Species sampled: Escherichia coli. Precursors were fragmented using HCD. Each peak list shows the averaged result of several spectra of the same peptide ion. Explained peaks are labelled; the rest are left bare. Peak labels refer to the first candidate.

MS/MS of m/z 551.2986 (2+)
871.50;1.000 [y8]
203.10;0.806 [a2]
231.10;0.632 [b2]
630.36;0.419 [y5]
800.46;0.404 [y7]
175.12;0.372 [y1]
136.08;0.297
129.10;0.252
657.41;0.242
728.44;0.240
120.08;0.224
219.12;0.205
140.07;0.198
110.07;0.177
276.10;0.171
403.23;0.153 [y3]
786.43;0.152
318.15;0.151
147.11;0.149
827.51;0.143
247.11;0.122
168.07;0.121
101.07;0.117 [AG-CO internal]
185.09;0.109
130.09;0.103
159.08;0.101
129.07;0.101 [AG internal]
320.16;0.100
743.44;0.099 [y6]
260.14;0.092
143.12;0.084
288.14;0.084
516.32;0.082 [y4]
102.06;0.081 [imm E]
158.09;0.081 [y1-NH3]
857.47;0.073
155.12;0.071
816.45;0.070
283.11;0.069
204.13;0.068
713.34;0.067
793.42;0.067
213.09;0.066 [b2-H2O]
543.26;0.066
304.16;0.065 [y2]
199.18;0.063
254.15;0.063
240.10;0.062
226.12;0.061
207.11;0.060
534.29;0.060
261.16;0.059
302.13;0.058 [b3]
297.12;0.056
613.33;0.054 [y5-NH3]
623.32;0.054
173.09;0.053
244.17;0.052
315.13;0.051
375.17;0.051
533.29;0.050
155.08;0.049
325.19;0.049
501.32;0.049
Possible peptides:
1. TEAGINIVER (0.99)
Modified residues: none
Monoisotopic mass: 1100.5826 Da
Explained intensity: 48%
Bond coverage: 8 of 9
Order not shown by the fragments: T1-E2